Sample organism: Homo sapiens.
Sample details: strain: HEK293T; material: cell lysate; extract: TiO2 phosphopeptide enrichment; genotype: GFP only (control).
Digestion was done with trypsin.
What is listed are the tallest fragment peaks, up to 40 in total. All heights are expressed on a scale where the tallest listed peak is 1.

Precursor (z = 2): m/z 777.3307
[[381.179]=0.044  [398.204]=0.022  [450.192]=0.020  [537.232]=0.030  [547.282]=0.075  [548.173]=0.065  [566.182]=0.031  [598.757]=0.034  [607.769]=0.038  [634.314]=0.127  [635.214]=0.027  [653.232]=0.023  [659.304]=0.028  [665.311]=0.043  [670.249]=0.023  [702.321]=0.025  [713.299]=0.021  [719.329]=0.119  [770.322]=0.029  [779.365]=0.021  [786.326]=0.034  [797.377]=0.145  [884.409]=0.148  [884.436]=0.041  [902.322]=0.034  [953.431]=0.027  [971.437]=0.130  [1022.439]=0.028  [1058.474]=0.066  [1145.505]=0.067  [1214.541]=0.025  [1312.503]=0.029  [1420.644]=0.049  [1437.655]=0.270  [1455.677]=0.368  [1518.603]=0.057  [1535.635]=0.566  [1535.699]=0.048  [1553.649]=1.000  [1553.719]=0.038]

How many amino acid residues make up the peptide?
14 amino acid residues.

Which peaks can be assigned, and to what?
b4-H3PO4 398.204, y5 547.282, b5-NH3 566.182, y12-H3PO4++ 607.769, y6 634.314, b7-H3PO4 659.304, b6 670.249, y13++ 713.299, y7-H2O 779.365, y7 797.377, y8 884.409, b8-H2O 902.322, y9-H2O 953.431, y9 971.437, y10 1058.474, y11 1145.505, y12 1312.503, p 1553.649

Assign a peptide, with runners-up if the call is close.
QLS[Phospho]SSSSYSGDISR
Estimated confidence: probable, 95%
Alternatives: n/a

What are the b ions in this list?
b6.

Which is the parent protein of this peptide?
Multidrug resistance-associated protein 1 (ABCC1, P33527), residues 913 to 926.

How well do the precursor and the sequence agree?
The m/z should be 777.3276 in theory, so the error is +4.0 ppm.